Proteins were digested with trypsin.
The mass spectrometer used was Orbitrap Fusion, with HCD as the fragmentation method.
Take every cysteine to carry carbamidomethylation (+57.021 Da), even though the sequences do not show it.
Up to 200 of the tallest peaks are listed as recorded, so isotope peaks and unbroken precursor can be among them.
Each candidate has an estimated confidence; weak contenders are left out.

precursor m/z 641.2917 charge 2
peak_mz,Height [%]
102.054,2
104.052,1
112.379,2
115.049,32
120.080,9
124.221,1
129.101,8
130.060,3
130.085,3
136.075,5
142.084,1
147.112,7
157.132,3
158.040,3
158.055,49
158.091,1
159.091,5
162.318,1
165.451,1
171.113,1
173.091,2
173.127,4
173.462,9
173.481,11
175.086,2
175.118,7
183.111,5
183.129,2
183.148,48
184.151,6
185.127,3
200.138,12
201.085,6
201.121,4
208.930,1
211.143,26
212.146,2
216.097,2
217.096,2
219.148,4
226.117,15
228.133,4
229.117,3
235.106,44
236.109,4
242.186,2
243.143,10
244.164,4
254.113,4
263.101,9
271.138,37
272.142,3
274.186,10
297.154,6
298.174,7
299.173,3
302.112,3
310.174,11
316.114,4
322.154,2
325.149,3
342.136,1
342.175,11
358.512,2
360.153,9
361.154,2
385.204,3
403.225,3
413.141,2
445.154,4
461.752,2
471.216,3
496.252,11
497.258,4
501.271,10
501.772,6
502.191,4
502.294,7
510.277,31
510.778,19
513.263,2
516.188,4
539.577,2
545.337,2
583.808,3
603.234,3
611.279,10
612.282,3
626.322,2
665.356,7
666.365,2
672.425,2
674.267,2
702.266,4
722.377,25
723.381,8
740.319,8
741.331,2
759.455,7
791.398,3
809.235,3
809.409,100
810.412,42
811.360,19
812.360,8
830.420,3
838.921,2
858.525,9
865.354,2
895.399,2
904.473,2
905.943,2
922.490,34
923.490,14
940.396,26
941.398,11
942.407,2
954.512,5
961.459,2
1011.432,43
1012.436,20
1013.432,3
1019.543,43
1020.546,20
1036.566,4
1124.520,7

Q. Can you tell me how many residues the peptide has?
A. The peptide is 10 residues long.

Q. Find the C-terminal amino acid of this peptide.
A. Lysine (K).

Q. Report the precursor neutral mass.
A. Multiplying (m/z − 1.00728) by 2 gives a neutral mass of 1280.569 Da.

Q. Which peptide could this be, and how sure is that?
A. (+43.01)-NIAEAEDWYK
Probability correct: 85%

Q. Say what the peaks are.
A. y1+ (147.112), y2+ (310.174), y3+ (496.252), y4+ (611.279), y5+ (740.319), y6+ (811.360), y7+ (940.396), y8+ (1011.432), y9+ (1124.520), b1+ (158.055), b2+ (271.138), b3+ (342.175), b4+ (471.216), y1-H2O+ (129.101), y1-NH3+ (130.085), b2-NH3+ (254.113), b3-NH3+ (325.149), a1+ (130.060), a2+ (243.143), int. AED (316.114), int. IAEA (385.204), int. EAED (445.154), int. AEDW (502.191), immonium E (102.054), immonium Y (136.075), immonium W (159.091), b2+ isotope (272.142), y3+ isotope (497.258), y4+ isotope (612.282), y6+ isotope (812.360), y7+ isotope (941.398), y7+ 2nd isotope (942.407), y8+ isotope (1012.436), y8+ 2nd isotope (1013.432)

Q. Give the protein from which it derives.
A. Desmin (H4Q32_011882, A0ABQ8MKH9), residues 289 to 298; number of other genes with the same peptide: 1.

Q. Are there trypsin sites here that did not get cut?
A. The peptide contains none.

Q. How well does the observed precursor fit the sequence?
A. +1.2 ppm, based on a calculated m/z of 641.2909.